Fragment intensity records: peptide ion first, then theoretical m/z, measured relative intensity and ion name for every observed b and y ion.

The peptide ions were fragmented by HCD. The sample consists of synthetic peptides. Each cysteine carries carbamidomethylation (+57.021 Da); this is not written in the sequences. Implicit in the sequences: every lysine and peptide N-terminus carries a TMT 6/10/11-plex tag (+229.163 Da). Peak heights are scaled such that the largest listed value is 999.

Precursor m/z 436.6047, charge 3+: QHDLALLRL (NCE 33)
mz[248.147]=260 = b2++
mz[288.203]=50 = y2
mz[305.661]=999 = b3++
mz[358.229]=240 = b1
mz[362.203]=120 = b4++
mz[397.722]=60 = b5++
mz[401.287]=160 = y3
mz[495.288]=80 = b2
mz[514.371]=170 = y4
mz[585.408]=330 = y5
mz[610.315]=130 = b3
mz[698.492]=90 = y6
mz[813.519]=40 = y7

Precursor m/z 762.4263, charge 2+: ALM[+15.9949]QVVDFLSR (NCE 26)
mz[175.119]=140 = y1
mz[262.151]=40 = y2
mz[301.207]=160 = b1
mz[375.235]=20 = y3
mz[414.291]=130 = b2
mz[522.303]=999 = y4
mz[561.327]=50 = b3
mz[637.330]=50 = y5
mz[689.385]=160 = b4
mz[736.399]=60 = y6
mz[788.454]=60 = b5
mz[835.467]=30 = y7
mz[887.522]=50 = b6
mz[963.526]=40 = y8
mz[1002.549]=470 = b7
mz[1110.561]=50 = y9
mz[1149.618]=40 = b8
mz[1223.645]=60 = y10
mz[1262.702]=40 = b9
mz[1349.734]=40 = b10

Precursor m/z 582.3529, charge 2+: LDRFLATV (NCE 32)
mz[118.086]=140 = y1
mz[219.134]=779 = y2
mz[290.171]=90 = y3
mz[343.254]=180 = b1
mz[381.229]=200 = b4++
mz[437.771]=370 = b5++
mz[458.281]=500 = b2
mz[473.290]=539 = b6++
mz[523.813]=999 = b7++
mz[614.382]=70 = b3
mz[706.425]=490 = y6
mz[821.452]=170 = y7
mz[945.572]=140 = b6

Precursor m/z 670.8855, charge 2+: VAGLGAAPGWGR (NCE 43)
mz[175.119]=649 = y1
mz[232.140]=180 = y2
mz[329.239]=999 = b1
mz[400.276]=500 = b2
mz[418.220]=90 = y3
mz[457.297]=659 = b3
mz[475.241]=80 = y4
mz[570.381]=300 = b4
mz[572.294]=669 = y5
mz[627.403]=969 = b5
mz[643.331]=150 = y6
mz[698.440]=929 = b6
mz[714.368]=100 = y7
mz[769.477]=519 = b7
mz[771.390]=300 = y8
mz[884.474]=80 = y9
mz[923.551]=110 = b9
mz[941.495]=270 = y10
mz[1012.532]=569 = y11
mz[1166.652]=60 = b11

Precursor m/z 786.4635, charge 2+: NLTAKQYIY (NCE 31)
mz[295.165]=20 = y2
mz[344.213]=190 = b1
mz[457.297]=130 = b2
mz[493.824]=140 = b5++
mz[557.853]=470 = b6++
mz[558.345]=210 = b3
mz[629.382]=90 = b4
mz[639.385]=999 = b7++
mz[695.927]=739 = b8++
mz[943.545]=100 = y5
mz[986.640]=20 = b5
mz[1014.582]=110 = y6
mz[1114.698]=30 = b6
mz[1115.630]=200 = y7
mz[1228.714]=110 = y8

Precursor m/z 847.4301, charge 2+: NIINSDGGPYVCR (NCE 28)
mz[175.119]=110 = y1
mz[335.150]=60 = y2
mz[344.213]=270 = b1
mz[434.218]=30 = y3
mz[457.297]=320 = b2
mz[570.381]=280 = b3
mz[684.424]=130 = b4
mz[694.334]=40 = y5
mz[751.356]=30 = y6
mz[771.456]=50 = b5
mz[808.377]=999 = y7
mz[886.483]=799 = b6
mz[923.404]=30 = y8
mz[943.505]=50 = b7
mz[1000.526]=100 = b8
mz[1010.436]=80 = y9
mz[1124.479]=210 = y10
mz[1237.563]=210 = y11
mz[1260.642]=60 = b10
mz[1350.647]=80 = y12
mz[1359.711]=50 = b11
mz[1519.741]=20 = b12

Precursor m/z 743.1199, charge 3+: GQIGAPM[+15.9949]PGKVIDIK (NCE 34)
mz[287.192]=220 = b1
mz[376.276]=420 = y1
mz[415.250]=619 = b2
mz[489.360]=999 = y2
mz[528.334]=270 = b3
mz[585.356]=589 = b4
mz[587.402]=60 = y6++
mz[604.387]=270 = y3
mz[615.913]=20 = y7++
mz[656.393]=829 = b5
mz[664.439]=559 = y8++
mz[717.471]=310 = y4
mz[753.446]=90 = b6
mz[755.944]=30 = b11++
mz[786.483]=50 = y10++
mz[816.539]=190 = y5
mz[870.000]=70 = b13++
mz[900.481]=40 = b7
mz[1173.797]=70 = y6
mz[1230.819]=30 = y7
mz[1327.871]=110 = y8
mz[1852.077]=60 = b14

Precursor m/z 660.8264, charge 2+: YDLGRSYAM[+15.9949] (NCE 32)
mz[166.053]=262 = y1
mz[237.090]=164 = y2
mz[393.234]=147 = b1
mz[417.737]=262 = b5++
mz[461.253]=147 = b6++
mz[508.260]=999 = b2
mz[542.785]=229 = b7++
mz[578.303]=737 = b8++
mz[621.345]=213 = b3
mz[678.366]=131 = b4
mz[700.308]=49 = y6
mz[813.392]=344 = y7
mz[834.467]=33 = b5
mz[928.419]=98 = y8
mz[1155.600]=82 = b8

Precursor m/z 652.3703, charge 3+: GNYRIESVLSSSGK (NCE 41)
mz[287.192]=70 = b1
mz[360.703]=280 = b4++
mz[376.276]=999 = y1
mz[401.235]=260 = b2
mz[433.297]=390 = y2
mz[481.766]=320 = b6++
mz[520.329]=450 = y3
mz[525.282]=270 = b7++
mz[564.298]=190 = b3
mz[574.817]=190 = b8++
mz[607.361]=450 = y4
mz[674.875]=180 = b10++
mz[694.393]=799 = y5
mz[807.477]=350 = y6
mz[906.546]=60 = y7
mz[962.526]=90 = b6
mz[993.578]=130 = y8
mz[1122.620]=70 = y9
mz[1148.626]=110 = b8

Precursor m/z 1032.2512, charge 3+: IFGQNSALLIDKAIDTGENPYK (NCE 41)
mz[343.254]=999 = b1
mz[376.276]=789 = y1
mz[490.323]=350 = b2
mz[539.339]=130 = y2
mz[547.344]=200 = b3
mz[636.392]=779 = y3
mz[675.403]=210 = b4
mz[750.435]=200 = y4
mz[789.446]=150 = b5
mz[847.480]=90 = y11++
mz[876.478]=170 = b6
mz[879.477]=40 = y5
mz[880.030]=80 = b12++
mz[904.993]=20 = y12++
mz[915.548]=60 = b13++
mz[936.499]=80 = y6
mz[947.515]=260 = b7
mz[961.535]=20 = y13++
mz[972.090]=20 = b14++
mz[1018.077]=10 = y14++
mz[1029.604]=80 = b15++
mz[1037.547]=170 = y7
mz[1060.599]=210 = b8
mz[1152.573]=80 = y8
mz[1173.683]=140 = b9
mz[1230.181]=20 = b19++
mz[1265.657]=40 = y9
mz[1286.767]=50 = b10
mz[1336.695]=30 = y10
mz[1401.794]=70 = b11

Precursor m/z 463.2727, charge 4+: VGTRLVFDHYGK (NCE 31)
mz[298.684]=50 = y3++
mz[322.208]=20 = b4++
mz[367.213]=40 = y4++
mz[376.276]=60 = y1
mz[418.910]=100 = b9+++
mz[428.284]=20 = b6++
mz[433.297]=579 = y2
mz[473.264]=20 = b10+++
mz[492.272]=10 = b11+++
mz[498.261]=20 = y6++
mz[501.819]=30 = b7++
mz[547.795]=10 = y7++
mz[559.332]=999 = b8++
mz[596.361]=260 = y3
mz[604.337]=10 = y8++
mz[627.861]=340 = b9++
mz[1117.657]=10 = b8

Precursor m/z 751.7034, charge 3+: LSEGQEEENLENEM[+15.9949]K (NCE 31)
mz[343.254]=110 = b1
mz[376.276]=729 = y1
mz[430.286]=160 = b2
mz[523.311]=689 = y2
mz[559.329]=150 = b3
mz[616.350]=140 = b4
mz[652.354]=340 = y3
mz[744.409]=999 = b5
mz[766.397]=829 = y4
mz[873.452]=719 = b6
mz[895.439]=719 = y5
mz[1002.494]=779 = b7
mz[1131.537]=639 = b8
mz[1245.580]=679 = b9
mz[1487.706]=150 = b11

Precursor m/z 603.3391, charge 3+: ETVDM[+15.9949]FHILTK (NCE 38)
mz[359.213]=50 = b1
mz[376.276]=290 = y1
mz[420.779]=110 = y5++
mz[460.260]=60 = b2
mz[477.323]=549 = y2
mz[494.313]=10 = y6++
mz[553.263]=220 = b7++
mz[559.329]=80 = b3
mz[567.831]=20 = y7++
mz[590.407]=999 = y3
mz[609.805]=40 = b8++
mz[666.347]=10 = b9++
mz[674.356]=330 = b4
mz[703.492]=400 = y4
mz[821.391]=150 = b5
mz[840.550]=50 = y5
mz[968.460]=150 = b6

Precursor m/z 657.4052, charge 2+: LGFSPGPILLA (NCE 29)
mz[203.139]=346 = y2
mz[316.223]=64 = y3
mz[343.254]=51 = b1
mz[526.360]=26 = y5
mz[547.344]=333 = b3
mz[634.376]=923 = b4
mz[680.434]=128 = y7
mz[788.450]=769 = b6
mz[998.587]=999 = b8
mz[1111.671]=653 = b9